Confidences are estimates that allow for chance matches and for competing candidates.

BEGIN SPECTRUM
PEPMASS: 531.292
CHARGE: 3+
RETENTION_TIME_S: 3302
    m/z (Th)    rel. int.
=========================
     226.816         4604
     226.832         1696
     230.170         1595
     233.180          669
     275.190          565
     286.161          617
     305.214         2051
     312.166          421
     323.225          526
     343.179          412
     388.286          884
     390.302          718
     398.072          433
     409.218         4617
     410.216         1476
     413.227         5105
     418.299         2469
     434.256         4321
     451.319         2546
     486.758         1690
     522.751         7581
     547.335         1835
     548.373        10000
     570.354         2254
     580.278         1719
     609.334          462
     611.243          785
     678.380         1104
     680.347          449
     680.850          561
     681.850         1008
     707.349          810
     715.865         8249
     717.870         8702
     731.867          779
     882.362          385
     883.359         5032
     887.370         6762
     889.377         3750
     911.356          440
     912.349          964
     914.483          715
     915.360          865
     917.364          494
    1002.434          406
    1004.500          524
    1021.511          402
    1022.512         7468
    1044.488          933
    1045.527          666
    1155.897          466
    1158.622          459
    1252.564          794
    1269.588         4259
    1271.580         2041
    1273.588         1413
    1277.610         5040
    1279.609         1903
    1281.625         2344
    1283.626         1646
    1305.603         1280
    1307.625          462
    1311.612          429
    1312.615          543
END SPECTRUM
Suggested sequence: [TMTpro]-EIMGATDPK[TMTpro] plus a sodium ion in place of a proton (+21.982 Da), site not determined, fairly confident
Measured neutral mass: 1590.854 Da
Fragment ions: 305.214 is cleaved tag; 434.256 is b1; 451.319 is y1; 547.335 is b2; 548.373 is y2; 678.380 is b3; 914.483 is y6; 1044.488 is b7; 1045.527 is y7; 1158.622 is y8

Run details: Digestion protease: trypsin. Spectra were acquired on Orbitrap Fusion Lumos.